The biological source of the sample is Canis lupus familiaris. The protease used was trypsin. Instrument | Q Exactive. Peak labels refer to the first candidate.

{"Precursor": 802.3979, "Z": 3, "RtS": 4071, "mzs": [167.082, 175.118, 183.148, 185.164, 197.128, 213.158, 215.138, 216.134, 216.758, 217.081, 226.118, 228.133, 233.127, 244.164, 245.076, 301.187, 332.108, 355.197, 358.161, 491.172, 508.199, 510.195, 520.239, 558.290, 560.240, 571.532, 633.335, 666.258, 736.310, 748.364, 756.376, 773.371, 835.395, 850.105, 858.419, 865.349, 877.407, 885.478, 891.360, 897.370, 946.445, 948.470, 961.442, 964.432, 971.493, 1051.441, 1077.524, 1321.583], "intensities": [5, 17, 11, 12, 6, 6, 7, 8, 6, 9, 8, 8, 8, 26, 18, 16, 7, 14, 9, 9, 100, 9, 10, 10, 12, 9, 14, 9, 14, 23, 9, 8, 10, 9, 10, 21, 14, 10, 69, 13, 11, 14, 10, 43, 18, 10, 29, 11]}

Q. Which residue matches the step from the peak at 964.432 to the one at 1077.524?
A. The spacing comes out at 113.092. That corresponds to leucine or isoleucine (L/I), residue mass 113.084.

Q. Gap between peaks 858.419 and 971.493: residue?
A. Observed difference: 113.074. Matching residue: leucine or isoleucine (L/I). Residue mass: 113.084.

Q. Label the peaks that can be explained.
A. 244.164 y2, 633.335 y5, 748.364 y6, 877.407 y7, 964.432 y8, 1077.524 y9, 1321.583 y11, 216.134 b2, 858.419 b8, 971.493 b9, 355.197 y3-17, 946.445 y8-18, 756.376 b14-17^2, 332.108 SED internal, 358.161 IDE internal

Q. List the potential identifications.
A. SKPLSESELIDELSEDFNQPK (99%)

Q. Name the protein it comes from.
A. Calpastatin (CAST, A0A8C0N720), residues 450 to 470.

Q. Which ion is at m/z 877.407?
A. The peak at m/z 877.407 is the ion y7, which here means the last 7 residues (EDFNQPK), charge 1+.

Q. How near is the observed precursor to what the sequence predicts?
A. m/z (calc) = 802.3955; error = +3.0 ppm.